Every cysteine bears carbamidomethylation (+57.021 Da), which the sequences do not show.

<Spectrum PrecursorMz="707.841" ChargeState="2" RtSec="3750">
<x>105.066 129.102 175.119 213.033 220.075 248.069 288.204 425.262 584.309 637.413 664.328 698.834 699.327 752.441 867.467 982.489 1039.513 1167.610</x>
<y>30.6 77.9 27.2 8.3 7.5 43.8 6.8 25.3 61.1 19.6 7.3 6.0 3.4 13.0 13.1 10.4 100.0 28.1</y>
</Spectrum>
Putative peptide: SCKGDDDLVHIR
Confidence: high, 99%
Formula: C57H95N19O21S
Calculated mass: 1413.6671 Da
Bonds covered: 10 of 11
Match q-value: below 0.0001
Organism: Pseudomonas putida
Measured neutral mass: 1413.667 Da
Order not fixed by the main ion series: L8-V9
Assignments: 1039.513 is y9 | 584.309 is y10++ | 248.069 is b2 | 1167.610 is y10 | 175.119 is y1 | 425.262 is y3 | 637.413 is y5 | 867.467 is y7 | 752.441 is y6 | 982.489 is y8 | 220.075 is a2 | 664.328 is y11++ | 288.204 is y2 | 698.834 is precursor-H2O++ | 699.327 is precursor-NH3++

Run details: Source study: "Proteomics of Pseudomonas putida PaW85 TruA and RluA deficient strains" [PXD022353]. The biological material was derived from Pseudomonas putida KT2440. Conditions of this sample: strain: PaW85 (KT2440 isogenic); material: whole cells; genotype: wild type; medium: M9 glucose + casamino acids; time: mid-log phase. The protein sample was treated with trypsin for digestion. These spectra were measured on LTQ Orbitrap XL.